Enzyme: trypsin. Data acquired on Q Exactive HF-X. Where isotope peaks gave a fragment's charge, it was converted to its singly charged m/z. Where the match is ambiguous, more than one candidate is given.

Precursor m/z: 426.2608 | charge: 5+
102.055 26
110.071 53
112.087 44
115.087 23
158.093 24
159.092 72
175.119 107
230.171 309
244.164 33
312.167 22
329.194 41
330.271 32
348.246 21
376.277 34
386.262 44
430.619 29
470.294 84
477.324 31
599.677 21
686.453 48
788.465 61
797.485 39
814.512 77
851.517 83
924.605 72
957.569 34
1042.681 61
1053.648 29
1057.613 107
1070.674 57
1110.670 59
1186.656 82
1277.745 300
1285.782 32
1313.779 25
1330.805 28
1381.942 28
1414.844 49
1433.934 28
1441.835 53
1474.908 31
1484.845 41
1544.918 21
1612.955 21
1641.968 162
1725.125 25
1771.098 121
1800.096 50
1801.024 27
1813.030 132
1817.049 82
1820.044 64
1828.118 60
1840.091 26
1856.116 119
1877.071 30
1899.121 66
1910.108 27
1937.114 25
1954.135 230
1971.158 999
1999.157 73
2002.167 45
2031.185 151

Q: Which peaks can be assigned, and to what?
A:
175.119: y(1) +R
329.194: y(3) +GP
686.453: y(4) +K(+229.16)
814.512: y(5) +Q
1057.613: y(7) +GW
1186.656: y(8) +E
244.164: b(2)^2 +(+229.16)-TR
1070.674: b(5) +PK(+229.16)E
1313.779: b(7) +GW
1441.835: b(8) +Q
1856.116: b(10) +K(+229.16)G
158.093: y(1)-17
312.167: y(3)-17
797.485: y(5)-17
470.294: b(2)-17
924.605: b(4)-17
1053.648: b(5)-17
1110.670: b(6)-17
1042.681: a(5)
1285.782: a(7)
1828.118: a(10)
102.055: immonium E
112.087: immonium R-17
159.092: immonium W
230.171: intact tag

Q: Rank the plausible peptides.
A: (+229.16)-TRPK(+229.16)EGWQK(+229.16)GPR, 0.99

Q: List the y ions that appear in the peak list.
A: y1, y3, y4, y5, y7 and y8.

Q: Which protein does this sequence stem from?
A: DAZ-associated protein 1 (DAZAP1, Q96EP5), residues 95 to 106.